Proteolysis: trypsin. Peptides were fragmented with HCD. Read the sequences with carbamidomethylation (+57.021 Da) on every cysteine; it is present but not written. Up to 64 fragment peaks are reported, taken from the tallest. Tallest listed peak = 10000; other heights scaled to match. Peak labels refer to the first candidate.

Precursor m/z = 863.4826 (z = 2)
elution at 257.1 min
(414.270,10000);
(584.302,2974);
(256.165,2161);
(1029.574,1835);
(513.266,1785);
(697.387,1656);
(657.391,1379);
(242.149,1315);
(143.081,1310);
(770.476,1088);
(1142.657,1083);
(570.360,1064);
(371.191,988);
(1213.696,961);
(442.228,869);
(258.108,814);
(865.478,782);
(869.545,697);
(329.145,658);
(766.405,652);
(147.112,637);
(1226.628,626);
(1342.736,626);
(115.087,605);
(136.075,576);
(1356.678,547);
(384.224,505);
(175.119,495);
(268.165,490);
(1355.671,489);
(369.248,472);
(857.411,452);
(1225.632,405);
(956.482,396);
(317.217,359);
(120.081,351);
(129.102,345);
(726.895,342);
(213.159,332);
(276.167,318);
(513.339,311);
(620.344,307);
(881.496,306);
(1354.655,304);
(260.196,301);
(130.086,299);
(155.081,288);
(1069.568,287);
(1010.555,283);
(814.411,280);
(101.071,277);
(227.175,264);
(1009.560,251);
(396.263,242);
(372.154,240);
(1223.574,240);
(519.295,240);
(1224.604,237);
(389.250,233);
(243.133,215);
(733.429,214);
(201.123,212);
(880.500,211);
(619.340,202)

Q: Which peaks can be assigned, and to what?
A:
m/z 101.07: imm(Q)
m/z 115.09: a(1)
m/z 129.10: y(1)-H2O
m/z 130.09: y(1)-NH3
m/z 143.08: b(1)
m/z 147.11: y(1)
m/z 155.08: int PG
m/z 201.12: int IS
m/z 213.16: int VI
m/z 242.15: int LQ
m/z 256.17: b(2)
m/z 258.11: int QE
m/z 260.20: y(2)
m/z 268.17: int PGL
m/z 317.22: y(3)
m/z 329.15: int QEA
m/z 371.19: int LQE
m/z 384.22: b(3)
m/z 396.26: y(4)-H2O
m/z 414.27: y(4)
m/z 442.23: int LQEA
m/z 513.27: b(4)
m/z 513.34: y(5)
m/z 570.36: y(6)
m/z 584.30: b(5)
m/z 657.39: y(7)
m/z 697.39: b(6)
m/z 726.90: y(14)-H2O++
m/z 770.48: y(8)
m/z 857.41: b(7)
m/z 869.55: y(9)
m/z 956.48: b(8)
m/z 1029.57: y(10)
m/z 1069.57: b(9)
m/z 1142.66: y(11)
m/z 1213.70: y(12)
m/z 1342.74: y(13)

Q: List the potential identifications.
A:
  (+43.01)-VLQEALCVISGVPGLK - 99%

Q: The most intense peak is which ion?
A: m/z 414.270 is assigned as y(4), that is, the last 4 residues (PGLK), charge 1+.